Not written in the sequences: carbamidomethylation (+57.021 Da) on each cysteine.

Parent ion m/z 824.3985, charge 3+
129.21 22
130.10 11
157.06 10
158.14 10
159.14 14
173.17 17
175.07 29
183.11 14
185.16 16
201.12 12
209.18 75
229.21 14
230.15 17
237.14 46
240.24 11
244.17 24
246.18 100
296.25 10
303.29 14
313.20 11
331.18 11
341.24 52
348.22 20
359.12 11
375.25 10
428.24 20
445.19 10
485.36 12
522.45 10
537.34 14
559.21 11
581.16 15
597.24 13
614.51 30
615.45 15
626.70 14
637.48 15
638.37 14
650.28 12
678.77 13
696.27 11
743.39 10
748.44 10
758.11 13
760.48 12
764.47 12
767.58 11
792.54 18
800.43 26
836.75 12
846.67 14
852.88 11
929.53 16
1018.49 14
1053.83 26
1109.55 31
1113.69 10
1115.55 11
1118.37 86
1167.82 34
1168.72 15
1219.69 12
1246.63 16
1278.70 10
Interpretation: HVEAGNGDRVAIHWEGEPVGDAR
Confidence: confident
Also possible: none close
Precursor mass error: -0.0 ppm | Share of listed intensity explained: 46% | Bond coverage: 10 of 22 | Organism: Mycolicibacterium smegmatis
Assigned peaks:
129.21 22 <unassigned>
130.10 11 <unassigned>
157.06 10 <unassigned>
158.14 10 <unassigned>
159.14 14 <immonium W>
173.17 17 <unassigned>
175.07 29 <y1+>
183.11 14 <unassigned>
185.16 16 <unassigned>
201.12 12 <unassigned>
209.18 75 <a2+>
229.21 14 <unassigned>
230.15 17 <unassigned>
237.14 46 <b2+>
240.24 11 <unassigned>
244.17 24 <unassigned>
246.18 100 <y2+>
296.25 10 <unassigned>
303.29 14 <unassigned>
313.20 11 <unassigned>
331.18 11 <unassigned>
341.24 52 <unassigned>
348.22 20 <b3-H2O+>
359.12 11 <unassigned>
375.25 10 <unassigned>
428.24 20 <unassigned>
445.19 10 <unassigned>
485.36 12 <unassigned>
522.45 10 <unassigned>
537.34 14 <unassigned>
559.21 11 <unassigned>
581.16 15 <unassigned>
597.24 13 <unassigned>
614.51 30 <unassigned>
615.45 15 <unassigned>
626.70 14 <y11++>
637.48 15 <unassigned>
638.37 14 <unassigned>
650.28 12 <unassigned>
678.77 13 <b13++>
696.27 11 <unassigned>
743.39 10 <y7+>
748.44 10 <unassigned>
758.11 13 <unassigned>
760.48 12 <unassigned>
764.47 12 <unassigned>
767.58 11 <unassigned>
792.54 18 <unassigned>
800.43 26 <y8+>
836.75 12 <b15++>
846.67 14 <y15++>
852.88 11 <unassigned>
929.53 16 <y9+ or b17++>
1018.49 14 <unassigned>
1053.83 26 <y20++>
1109.55 31 <unassigned>
1113.69 10 <b21++>
1115.55 11 <y10+>
1118.37 86 <y21++>
1167.82 34 <y22++>
1168.72 15 <unassigned>
1219.69 12 <b12+>
1246.63 16 <unassigned>
1278.70 10 <unassigned>

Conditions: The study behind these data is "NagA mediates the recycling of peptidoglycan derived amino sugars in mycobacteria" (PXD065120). Sample origin: Mycolicibacterium smegmatis. Sample conditions: material: whole cells; medium: Middlebrook 7H9; time: mid-exponential phase (OD600 0.8); genotype: wild type. Protein cleavage by trypsin. MS used: Orbitrap Fusion. Expect fragment mass errors of up to 0.5 m/z.